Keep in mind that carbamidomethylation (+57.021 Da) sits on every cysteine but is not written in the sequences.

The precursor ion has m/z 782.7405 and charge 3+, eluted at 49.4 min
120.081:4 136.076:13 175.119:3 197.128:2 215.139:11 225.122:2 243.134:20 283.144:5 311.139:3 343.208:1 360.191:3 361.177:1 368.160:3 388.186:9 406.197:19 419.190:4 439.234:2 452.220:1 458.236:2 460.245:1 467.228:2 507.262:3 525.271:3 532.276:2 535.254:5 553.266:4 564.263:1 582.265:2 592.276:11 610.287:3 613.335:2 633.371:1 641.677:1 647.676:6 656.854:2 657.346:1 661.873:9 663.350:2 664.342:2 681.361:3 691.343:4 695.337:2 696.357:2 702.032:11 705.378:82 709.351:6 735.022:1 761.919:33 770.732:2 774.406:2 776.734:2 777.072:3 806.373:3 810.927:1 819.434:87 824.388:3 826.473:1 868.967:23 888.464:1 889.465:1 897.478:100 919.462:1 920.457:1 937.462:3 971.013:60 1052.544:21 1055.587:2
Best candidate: ELYFGVDLPSGNLVVREPADR
Probability correct: 99%
Modifications: none
Monoisotopic mass: 2345.2016 Da
Share of listed intensity explained: 92%
Bonds covered: 11 of 20
Measured neutral mass: 2345.200 Da
Stretches of unproven order: E1-L2, G11-E17, P18-D20
Annotated peaks:
ion	m/z
y(17)++	897.48
y(15)++	819.43
y(13)++	705.38
y(18)++	971.01
y(14)++	761.92
y(16)++	868.97
y(19)++	1052.54
b(2)	243.13
b(3)	406.20
imm(Y)	136.08
y(19)+++	702.03
b(5)-H2O	592.28
a(2)	215.14
b(3)-H2O	388.19
b(6)	709.35
y(18)+++	647.68
b(4)-H2O	535.25
int YF-CO	283.14
b(6)-H2O	691.34
imm(F)	120.08
b(4)	553.27
int FGVD	419.19
b(8)	937.46
b(5)	610.29
int YF	311.14
a(6)	681.36
y(1)	175.12
b(7)-H2O	806.37
a(4)	525.27
int YFG	368.16
prec-NH3+++	777.07
b(7)	824.39
y(4)	458.24
b(2)-H2O	225.12
y(12)++	656.85
y(11)++	613.34
prec-H2O+++	776.73
int YFGV	467.23
y(15)-NH3++	810.93
b(8)-H2O M+1	920.46
b(8)-H2O	919.46

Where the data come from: The sample: run type: standard. Fragmentation type: HCD. Origin: chemical peptide synthesis.